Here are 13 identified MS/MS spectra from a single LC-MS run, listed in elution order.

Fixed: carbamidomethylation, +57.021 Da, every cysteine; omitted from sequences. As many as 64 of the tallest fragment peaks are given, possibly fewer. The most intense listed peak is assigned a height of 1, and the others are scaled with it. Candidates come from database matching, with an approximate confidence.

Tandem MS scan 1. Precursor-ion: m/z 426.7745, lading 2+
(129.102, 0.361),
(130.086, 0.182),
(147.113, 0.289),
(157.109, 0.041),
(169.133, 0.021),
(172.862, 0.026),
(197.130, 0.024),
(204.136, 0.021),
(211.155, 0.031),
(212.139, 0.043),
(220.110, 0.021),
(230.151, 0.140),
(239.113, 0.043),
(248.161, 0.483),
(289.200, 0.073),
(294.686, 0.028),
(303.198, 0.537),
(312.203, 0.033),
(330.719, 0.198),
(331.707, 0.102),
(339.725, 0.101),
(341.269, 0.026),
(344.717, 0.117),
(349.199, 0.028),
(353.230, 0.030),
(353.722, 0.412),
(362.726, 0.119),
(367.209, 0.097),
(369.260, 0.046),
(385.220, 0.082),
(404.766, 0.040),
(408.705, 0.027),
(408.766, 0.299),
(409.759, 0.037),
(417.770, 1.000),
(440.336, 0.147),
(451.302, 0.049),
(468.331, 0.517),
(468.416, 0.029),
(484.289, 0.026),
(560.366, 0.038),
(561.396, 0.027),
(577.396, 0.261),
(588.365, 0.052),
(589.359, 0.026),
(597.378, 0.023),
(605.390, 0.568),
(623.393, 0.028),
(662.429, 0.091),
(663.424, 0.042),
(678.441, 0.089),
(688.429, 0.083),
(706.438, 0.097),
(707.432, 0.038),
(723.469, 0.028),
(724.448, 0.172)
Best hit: RVIVHTK
Posterior probability: 0.99
Ion assignments: prec-H2O++ 417.77; b5 605.39; b5++ 303.20; b4 468.33; y2 248.16; b6++ 353.72; y1-H2O 129.10; y1 147.11; a5 577.40; y1-NH3 130.09; a4 440.34; y2-H2O 230.15; b6-H2O++ 344.72; y3-H2O 367.21; b6 706.44; a6 678.44; b6-H2O 688.43; y3 385.22; b5-NH3 588.37; b4-NH3 451.30; b3 369.26; int HT 239.11; b5-NH3++ 294.69; y4 484.29; a3 341.27; y5 597.38

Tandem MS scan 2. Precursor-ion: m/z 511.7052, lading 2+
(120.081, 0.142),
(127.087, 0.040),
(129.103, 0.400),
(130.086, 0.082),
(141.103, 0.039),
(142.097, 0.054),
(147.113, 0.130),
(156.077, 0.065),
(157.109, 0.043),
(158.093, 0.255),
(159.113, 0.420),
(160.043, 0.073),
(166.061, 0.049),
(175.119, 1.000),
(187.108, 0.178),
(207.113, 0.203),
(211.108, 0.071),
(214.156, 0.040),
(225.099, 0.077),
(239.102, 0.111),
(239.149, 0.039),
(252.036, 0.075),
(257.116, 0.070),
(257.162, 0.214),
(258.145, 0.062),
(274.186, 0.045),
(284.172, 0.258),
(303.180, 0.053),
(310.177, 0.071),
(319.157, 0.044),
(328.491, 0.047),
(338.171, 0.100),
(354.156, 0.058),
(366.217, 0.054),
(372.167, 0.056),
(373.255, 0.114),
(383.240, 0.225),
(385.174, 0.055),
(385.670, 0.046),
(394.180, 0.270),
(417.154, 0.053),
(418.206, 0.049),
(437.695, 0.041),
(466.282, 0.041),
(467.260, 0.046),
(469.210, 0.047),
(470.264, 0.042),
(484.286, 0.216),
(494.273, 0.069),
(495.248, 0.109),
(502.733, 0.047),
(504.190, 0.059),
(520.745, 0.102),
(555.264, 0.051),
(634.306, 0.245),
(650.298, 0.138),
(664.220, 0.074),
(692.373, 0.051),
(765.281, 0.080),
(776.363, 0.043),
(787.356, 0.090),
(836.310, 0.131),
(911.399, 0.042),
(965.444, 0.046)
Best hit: SVATCSCTH
Posterior probability: 0.90
Ion assignments: a2 159.11; b2 187.11; y7 836.31; y5 664.22; y1 156.08; b3 258.15; y4 504.19; y3 417.15

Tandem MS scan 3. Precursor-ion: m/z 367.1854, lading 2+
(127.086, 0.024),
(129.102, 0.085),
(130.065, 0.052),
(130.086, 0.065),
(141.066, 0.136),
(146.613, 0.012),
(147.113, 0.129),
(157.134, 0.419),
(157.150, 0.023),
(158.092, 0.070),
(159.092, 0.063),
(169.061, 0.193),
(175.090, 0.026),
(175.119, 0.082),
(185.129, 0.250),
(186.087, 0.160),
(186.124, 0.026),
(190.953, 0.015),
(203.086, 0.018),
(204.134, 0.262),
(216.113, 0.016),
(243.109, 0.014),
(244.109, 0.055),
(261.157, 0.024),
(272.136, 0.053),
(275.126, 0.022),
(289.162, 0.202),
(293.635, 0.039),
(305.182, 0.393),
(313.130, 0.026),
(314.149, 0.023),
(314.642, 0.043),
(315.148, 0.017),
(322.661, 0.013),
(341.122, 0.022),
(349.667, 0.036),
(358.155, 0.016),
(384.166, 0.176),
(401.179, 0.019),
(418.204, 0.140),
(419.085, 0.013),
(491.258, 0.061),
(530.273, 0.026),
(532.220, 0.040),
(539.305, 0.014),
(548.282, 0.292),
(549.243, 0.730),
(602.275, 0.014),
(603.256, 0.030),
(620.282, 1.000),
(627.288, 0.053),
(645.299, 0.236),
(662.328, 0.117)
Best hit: ANGWTGK
Posterior probability: 0.99
Ion assignments: y3 305.18; y5 548.28; y2 204.13; y6-NH3 645.30; b2-NH3 169.06; b2 186.09; y1 147.11; y6 662.33; y1-H2O 129.10; a2 158.09; y1-NH3 130.09; Imm-W 159.09; y4 491.26; y5-H2O 530.27; y2-H2O 186.12; b3 243.11; y6-H2O++ 322.66

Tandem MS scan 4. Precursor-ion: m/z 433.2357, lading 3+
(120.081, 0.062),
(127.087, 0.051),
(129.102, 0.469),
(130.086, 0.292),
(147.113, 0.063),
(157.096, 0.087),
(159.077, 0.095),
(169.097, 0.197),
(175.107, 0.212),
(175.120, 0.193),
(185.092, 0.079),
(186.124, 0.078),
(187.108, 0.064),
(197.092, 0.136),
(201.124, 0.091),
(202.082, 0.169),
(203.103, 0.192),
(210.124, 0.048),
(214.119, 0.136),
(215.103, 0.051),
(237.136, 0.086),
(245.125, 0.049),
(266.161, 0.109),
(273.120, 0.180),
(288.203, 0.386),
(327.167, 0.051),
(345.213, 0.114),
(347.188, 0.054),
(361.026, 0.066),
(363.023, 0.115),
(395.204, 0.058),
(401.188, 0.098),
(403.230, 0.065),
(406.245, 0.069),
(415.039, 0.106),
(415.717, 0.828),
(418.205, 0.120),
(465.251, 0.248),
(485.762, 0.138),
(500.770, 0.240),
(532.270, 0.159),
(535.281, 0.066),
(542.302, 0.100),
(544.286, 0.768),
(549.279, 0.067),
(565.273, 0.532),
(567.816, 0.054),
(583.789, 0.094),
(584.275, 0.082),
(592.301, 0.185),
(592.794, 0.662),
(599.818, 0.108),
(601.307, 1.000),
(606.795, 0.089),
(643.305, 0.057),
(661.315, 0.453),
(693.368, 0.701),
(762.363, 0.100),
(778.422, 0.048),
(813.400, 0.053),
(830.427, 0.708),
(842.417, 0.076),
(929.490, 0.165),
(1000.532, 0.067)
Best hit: VDIKVM[Oxidation]NHPTK
Posterior probability: 0.90
Ion assignments: y1-H2O 129.10; y1-NH3 130.09; y4-NH3 465.25; y8++ 485.76; b2-H2O 197.09; y3 345.21; y10++ 599.82; y9++ 542.30; y7 842.42; a2 187.11; y1 147.11; y10-CH4SO++ 567.82; b2 215.10; y7-CH4SO 778.42
Likely also present: TTEEDLR/2 at m/z 432.21, with y1 175.12; b2 203.10; y2 288.20; y3 403.23; y4 532.27; y5 661.32; y6 762.36

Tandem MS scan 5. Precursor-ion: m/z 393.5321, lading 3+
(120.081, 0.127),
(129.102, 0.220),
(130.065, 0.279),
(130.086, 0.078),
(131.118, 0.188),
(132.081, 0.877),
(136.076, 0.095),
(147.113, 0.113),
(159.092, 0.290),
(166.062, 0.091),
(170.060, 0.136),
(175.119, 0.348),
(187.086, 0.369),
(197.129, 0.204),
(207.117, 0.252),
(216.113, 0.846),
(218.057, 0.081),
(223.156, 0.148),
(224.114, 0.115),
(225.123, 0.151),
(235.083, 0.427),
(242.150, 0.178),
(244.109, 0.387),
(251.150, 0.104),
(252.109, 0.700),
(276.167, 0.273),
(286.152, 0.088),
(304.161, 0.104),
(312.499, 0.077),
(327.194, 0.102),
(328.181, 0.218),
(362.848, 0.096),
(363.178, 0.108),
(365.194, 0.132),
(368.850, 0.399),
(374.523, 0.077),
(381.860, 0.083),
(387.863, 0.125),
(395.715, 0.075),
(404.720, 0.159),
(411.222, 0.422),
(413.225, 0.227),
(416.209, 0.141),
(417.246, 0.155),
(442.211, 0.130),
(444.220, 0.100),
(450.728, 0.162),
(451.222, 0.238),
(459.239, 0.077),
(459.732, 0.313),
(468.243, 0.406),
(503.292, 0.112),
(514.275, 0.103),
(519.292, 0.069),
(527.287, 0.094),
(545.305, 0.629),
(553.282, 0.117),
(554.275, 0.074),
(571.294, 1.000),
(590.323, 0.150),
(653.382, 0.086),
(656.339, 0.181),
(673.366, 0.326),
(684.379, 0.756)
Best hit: GWNHLGTHTR
Posterior probability: 0.99
Ion assignments: y5 571.29; a2 216.11; y6 684.38; int NH 252.11; y7++ 411.22; y8++ 468.24; b2 244.11; y1 175.12; y8-NH3++ 459.73; Imm-W 159.09; y2 276.17; y3++ 207.12; y3 413.23; int HL-CO 223.16; int NHL 365.19; y5-H2O 553.28; int NH-CO 224.11; int HL 251.15; y4 514.28; y5++ 286.15; y8+++ 312.50; y9+++ 374.52; y8-H2O++ 459.24

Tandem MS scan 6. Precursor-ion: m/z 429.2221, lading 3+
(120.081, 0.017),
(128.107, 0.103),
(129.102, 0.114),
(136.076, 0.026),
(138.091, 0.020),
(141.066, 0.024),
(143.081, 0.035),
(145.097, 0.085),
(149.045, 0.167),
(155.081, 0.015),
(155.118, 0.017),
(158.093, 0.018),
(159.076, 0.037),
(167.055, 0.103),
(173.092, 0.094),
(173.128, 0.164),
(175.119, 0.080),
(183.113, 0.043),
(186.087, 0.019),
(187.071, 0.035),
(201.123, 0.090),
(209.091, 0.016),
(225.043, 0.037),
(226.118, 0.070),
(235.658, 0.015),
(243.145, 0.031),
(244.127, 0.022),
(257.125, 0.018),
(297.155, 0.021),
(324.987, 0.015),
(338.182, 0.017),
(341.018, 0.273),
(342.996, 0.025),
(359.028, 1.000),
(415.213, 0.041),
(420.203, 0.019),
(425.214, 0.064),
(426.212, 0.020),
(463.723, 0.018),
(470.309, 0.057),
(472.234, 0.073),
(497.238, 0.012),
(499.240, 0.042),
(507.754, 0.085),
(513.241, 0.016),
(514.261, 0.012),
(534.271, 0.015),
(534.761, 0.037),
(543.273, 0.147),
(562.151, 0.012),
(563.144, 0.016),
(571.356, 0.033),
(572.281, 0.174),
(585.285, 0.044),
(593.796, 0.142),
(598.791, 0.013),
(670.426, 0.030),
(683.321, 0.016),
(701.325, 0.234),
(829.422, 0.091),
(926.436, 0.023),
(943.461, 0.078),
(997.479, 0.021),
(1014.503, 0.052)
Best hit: VTAANKEFSYR
Posterior probability: 0.99
Ion assignments: y5 701.33; y4 572.28; a2 173.13; y9++ 543.27; y10++ 593.80; int TA 173.09; y6 829.42; b2 201.12; int TA-CO 145.10; y8++ 507.75; y1 175.12; y7 943.46; y7++ 472.23; int TAA-H2O 226.12; y3 425.21; y8 1014.50; y10-NH3++ 585.29; b2-H2O 183.11; y8-NH3++ 499.24; y6++ 415.21; y9-NH3++ 534.76; int AA 143.08; int NK 243.15; Imm-Y 136.08; y7-NH3 926.44; int TAA 244.13; y8-NH3 997.48; int AN 186.09; y7-NH3++ 463.72; y1-NH3 158.09; int AAN 257.13; Imm-F 120.08; y2 338.18; y5-H2O 683.32; int TA-H2O 155.08; y9-H2O++ 534.27

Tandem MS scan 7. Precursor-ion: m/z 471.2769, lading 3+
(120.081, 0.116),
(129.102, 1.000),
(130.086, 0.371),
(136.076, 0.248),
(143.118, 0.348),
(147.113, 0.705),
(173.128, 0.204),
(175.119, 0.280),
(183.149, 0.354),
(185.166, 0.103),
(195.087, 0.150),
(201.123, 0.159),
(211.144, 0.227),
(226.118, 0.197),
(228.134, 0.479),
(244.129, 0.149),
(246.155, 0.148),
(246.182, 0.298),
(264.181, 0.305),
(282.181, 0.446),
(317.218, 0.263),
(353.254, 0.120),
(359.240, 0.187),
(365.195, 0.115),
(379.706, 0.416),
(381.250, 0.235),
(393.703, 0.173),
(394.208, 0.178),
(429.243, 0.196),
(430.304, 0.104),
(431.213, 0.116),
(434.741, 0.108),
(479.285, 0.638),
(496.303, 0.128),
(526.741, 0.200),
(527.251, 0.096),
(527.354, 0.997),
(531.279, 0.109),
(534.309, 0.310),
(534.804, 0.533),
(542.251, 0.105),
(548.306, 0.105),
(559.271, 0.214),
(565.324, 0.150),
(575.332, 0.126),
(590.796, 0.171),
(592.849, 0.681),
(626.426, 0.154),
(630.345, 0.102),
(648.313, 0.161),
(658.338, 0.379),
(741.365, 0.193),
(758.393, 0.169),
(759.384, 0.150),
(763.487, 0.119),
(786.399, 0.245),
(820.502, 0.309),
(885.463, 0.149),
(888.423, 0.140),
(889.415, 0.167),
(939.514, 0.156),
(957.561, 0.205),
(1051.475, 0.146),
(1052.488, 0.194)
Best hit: GGIVQHGHVPLAVK
Posterior probability: 0.99
Ion assignments: y1-H2O 129.10; y5 527.35; y1 147.11; y11++ 592.85; y9++ 479.29; y10-NH3++ 534.80; b3 228.13; int PLA 282.18; y1-NH3 130.09; int PL-CO 183.15; y8 820.50; y5++ 264.18; y2 246.18; y3 317.22; b8 786.40; int VPLA 381.25; int PL 211.14; y9 957.56; b8++ 393.70; y6 626.43; int HG 195.09; b9 885.46; y7 763.49; int HGHV 431.21; int VQH 365.20; b11++ 548.31; y4 430.30

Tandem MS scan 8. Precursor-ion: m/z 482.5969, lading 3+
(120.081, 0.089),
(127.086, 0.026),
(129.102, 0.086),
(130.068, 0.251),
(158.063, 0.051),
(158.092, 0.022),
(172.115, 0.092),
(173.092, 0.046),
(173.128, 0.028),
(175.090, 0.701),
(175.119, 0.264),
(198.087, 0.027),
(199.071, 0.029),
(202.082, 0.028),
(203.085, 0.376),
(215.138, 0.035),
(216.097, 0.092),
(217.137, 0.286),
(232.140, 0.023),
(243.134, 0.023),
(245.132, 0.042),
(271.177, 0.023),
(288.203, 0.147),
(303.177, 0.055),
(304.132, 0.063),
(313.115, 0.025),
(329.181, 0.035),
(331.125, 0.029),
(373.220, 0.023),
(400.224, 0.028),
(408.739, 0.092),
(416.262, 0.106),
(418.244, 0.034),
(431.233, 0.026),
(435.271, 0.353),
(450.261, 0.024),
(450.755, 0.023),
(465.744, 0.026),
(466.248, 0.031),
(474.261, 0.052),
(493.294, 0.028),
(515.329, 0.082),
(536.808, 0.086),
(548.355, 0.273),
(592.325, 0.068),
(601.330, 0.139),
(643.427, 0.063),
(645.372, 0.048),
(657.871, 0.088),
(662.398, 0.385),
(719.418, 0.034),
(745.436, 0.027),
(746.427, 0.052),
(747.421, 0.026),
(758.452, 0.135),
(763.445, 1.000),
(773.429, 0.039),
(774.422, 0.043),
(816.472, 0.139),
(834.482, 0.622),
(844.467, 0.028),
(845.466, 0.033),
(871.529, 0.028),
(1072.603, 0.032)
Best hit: MLESNIDKVLAGR
Posterior probability: 0.99
Ion assignments: a2 217.14; y1 175.12; y11++ 601.33; y7 758.45; y4 416.26; y12++ 657.87; y10++ 536.81; y5 515.33; y11-H2O++ 592.33; y6 643.43; y3 303.18; b2 245.13; y10 1072.60; int ESN 331.13; y9++ 493.29; y8 871.53; int ESN-H2O 313.12; y2 232.14; y1-NH3 158.09
Likely also present: MATNLFIR/2 at m/z 483.27, with b2 203.09; y2 288.20; b3 304.13; y3 435.27; y4 548.36; y5 662.40; y6 763.45; y7 834.48

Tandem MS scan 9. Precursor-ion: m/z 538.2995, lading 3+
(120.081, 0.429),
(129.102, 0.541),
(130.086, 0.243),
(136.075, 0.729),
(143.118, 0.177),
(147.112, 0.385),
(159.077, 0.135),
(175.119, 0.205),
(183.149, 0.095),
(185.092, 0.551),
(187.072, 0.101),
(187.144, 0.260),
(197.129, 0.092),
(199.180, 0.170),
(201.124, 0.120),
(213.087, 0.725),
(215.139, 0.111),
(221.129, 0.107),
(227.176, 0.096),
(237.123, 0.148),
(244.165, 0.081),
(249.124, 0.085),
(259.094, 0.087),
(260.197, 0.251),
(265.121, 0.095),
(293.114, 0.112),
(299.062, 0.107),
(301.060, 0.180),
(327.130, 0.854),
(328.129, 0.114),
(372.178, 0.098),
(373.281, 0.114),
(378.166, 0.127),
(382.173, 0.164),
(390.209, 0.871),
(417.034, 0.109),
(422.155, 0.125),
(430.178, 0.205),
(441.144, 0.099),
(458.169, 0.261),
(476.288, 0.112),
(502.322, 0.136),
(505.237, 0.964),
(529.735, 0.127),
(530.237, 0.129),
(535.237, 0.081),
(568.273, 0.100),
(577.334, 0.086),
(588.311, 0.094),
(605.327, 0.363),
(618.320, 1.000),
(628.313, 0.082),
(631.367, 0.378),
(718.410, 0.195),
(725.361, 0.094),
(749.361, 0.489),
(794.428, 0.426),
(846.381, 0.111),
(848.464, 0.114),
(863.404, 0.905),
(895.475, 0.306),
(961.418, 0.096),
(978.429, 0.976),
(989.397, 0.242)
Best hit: KVTFELTYEELLK
Posterior probability: 0.99
Ion assignments: Imm-Y 136.08; y1-H2O 129.10; Imm-F 120.08; y6 794.43; y1 147.11; y5 631.37; b5 605.33; y7 895.48; y3++ 187.14; y2 260.20; y1-NH3 130.09; b6 718.41; y4 502.32; int TFE 378.17; int YEE 422.16; y3 373.28; b4 476.29; int EEL 372.18; b5-NH3 588.31; a5 577.33; int YEEL 535.24

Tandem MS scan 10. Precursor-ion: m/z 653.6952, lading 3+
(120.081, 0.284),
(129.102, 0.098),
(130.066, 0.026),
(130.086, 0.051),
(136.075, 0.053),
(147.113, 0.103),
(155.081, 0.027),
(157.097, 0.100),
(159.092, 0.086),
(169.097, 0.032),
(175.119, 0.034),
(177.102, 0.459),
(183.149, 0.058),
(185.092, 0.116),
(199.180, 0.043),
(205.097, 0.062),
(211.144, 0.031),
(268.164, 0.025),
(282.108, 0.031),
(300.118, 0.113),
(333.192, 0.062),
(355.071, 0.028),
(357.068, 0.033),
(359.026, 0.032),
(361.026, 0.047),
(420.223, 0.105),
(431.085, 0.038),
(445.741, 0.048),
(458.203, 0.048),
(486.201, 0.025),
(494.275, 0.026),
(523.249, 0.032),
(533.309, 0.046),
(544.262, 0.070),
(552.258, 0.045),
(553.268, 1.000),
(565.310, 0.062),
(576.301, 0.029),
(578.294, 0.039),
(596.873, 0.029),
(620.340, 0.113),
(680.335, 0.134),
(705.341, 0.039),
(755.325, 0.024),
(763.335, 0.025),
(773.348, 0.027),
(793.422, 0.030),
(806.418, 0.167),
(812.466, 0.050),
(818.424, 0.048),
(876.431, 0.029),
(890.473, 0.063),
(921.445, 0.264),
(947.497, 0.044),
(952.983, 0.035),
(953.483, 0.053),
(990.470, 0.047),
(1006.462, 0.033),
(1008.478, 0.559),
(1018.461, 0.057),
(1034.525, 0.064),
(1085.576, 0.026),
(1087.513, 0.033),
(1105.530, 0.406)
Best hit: LIKDVWGISGPIDAAFTR
Posterior probability: 0.99
Ion assignments: Imm-F 120.08; y6 680.34; Imm-W 159.09; y10 1034.53; y8 890.47; y5 565.31; b7 812.47; y8++ 445.74; y9 947.50; a2 199.18; y1 175.12; y7 793.42; y4 494.28

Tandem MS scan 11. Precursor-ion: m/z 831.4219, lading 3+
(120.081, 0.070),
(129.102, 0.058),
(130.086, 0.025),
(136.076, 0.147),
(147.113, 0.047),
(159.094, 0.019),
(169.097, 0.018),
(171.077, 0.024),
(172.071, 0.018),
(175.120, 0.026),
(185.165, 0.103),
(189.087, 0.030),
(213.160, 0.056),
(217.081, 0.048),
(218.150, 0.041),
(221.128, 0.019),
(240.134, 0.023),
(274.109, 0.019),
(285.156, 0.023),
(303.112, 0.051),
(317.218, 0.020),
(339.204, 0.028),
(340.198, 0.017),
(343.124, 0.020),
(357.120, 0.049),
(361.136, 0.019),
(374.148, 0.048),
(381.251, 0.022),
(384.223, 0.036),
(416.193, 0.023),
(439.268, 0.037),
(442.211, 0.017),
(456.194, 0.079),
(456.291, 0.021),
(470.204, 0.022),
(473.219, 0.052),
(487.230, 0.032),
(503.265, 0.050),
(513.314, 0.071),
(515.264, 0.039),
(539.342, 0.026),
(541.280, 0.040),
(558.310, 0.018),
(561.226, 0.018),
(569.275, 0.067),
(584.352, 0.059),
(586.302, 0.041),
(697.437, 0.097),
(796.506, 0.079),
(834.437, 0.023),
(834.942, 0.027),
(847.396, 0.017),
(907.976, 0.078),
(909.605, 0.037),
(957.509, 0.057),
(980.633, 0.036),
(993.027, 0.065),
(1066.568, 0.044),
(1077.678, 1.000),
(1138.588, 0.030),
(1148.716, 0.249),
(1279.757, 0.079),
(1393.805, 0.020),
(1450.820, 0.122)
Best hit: TDGSFAVFTSRPSSTWLTAYVAK
Posterior probability: 0.90
Ion assignments: Imm-Y 136.08; y16++ 907.98; Imm-F 120.08; y18++ 993.03; y1-H2O 129.10; y17++ 957.51; b2 217.08; y1 147.11; y19++ 1066.57; y2 218.15; a2 189.09; y21++ 1138.59; y15++ isotope 834.94; y1-NH3 130.09; y15++ 834.44; b4-H2O 343.12; y3 317.22; b4 361.14; Imm-W 159.09; b6-H2O 561.23
Likely also present: VIGNMAPALVLAGPALR/2 at m/z 831.99, with y1 175.12; b2 213.16; b4 384.22; y4 456.29; y5 513.31; b5 515.26; y6 584.35; b6 586.30; y7 697.44; y8 796.51; y11 1077.68; y12 1148.72; y13 1279.76; y14 1393.81; y15 1450.82

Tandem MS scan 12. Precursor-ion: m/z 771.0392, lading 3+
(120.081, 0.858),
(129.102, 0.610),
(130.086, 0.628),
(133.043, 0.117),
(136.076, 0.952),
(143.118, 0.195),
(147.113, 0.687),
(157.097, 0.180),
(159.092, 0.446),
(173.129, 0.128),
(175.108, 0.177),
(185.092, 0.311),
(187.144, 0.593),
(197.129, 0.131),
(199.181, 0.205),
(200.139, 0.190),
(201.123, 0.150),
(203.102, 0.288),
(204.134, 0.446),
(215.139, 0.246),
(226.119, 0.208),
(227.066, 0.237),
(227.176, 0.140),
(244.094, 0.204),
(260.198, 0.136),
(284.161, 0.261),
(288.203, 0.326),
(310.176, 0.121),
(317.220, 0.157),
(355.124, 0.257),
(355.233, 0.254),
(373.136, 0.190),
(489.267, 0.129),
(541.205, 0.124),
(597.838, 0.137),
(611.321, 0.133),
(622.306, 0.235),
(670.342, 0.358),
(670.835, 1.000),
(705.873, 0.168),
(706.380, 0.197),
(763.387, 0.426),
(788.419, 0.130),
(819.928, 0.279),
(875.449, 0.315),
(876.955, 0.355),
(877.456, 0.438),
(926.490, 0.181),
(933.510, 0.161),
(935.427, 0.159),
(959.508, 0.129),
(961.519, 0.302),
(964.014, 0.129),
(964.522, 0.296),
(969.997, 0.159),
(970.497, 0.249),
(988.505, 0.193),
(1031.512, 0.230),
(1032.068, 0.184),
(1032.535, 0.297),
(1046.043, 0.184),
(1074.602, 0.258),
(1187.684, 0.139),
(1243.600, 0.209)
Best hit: EDQWNIDTDSNRLIYMLGK
Posterior probability: 0.99
Ion assignments: Imm-Y 136.08; y1 147.11; y1-NH3 130.09; y1-H2O 129.10; Imm-W 159.09; y2 204.13; y15++ isotope 877.46; y13++ 763.39; y15++ 876.96; y14++ 819.93; b3-H2O 355.12; y16++ isotope 970.50; b2-H2O 227.07; y12++ isotope 706.38; b3 373.14; y12++ 705.87; y16++ 970.00; y3 317.22; y10++ 597.84; y5 611.32; b4-H2O 541.21

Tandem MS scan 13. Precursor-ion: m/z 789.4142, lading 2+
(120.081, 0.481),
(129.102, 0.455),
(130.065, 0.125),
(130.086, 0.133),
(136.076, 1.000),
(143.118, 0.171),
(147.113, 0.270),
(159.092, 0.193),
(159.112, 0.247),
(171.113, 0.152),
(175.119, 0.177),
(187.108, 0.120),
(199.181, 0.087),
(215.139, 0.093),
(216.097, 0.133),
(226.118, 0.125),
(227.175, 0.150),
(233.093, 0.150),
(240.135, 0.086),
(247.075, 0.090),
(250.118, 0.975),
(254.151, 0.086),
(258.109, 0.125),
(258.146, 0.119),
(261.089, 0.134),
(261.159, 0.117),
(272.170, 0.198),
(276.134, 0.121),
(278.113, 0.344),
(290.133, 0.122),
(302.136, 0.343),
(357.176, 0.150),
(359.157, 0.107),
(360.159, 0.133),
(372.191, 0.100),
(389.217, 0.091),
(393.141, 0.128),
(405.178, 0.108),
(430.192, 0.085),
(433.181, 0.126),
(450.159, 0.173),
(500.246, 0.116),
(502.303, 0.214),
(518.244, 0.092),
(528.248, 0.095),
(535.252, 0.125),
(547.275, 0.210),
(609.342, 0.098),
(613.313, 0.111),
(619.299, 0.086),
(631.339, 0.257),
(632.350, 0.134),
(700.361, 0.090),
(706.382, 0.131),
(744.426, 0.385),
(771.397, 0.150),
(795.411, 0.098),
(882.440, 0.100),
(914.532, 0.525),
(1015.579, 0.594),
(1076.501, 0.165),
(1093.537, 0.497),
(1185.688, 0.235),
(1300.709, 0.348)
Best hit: NYDGLTGILENLQK
Posterior probability: 0.98
Ion assignments: Imm-Y 136.08; a2 250.12; y9 1015.58; y8 914.53; y1-H2O 129.10; y6 744.43; y12 1300.71; b2 278.11; y1 147.11; y5 631.34; y11 1185.69; y4 502.30; b4 450.16; int GL-CO 143.12; int GL 171.11; int IL 227.18; int LEN 357.18; b2-NH3 261.09; y1-NH3 130.09; b3 393.14; y2-NH3 258.15; int LT 215.14; int IL-CO 199.18

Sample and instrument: Source organism: Dicentrarchus labrax. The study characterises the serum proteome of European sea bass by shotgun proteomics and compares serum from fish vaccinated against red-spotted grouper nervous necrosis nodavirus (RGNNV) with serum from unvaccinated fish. Experimental condition: material: blood serum. The protease here was trypsin. The measurements were made on Orbitrap Exploris 480.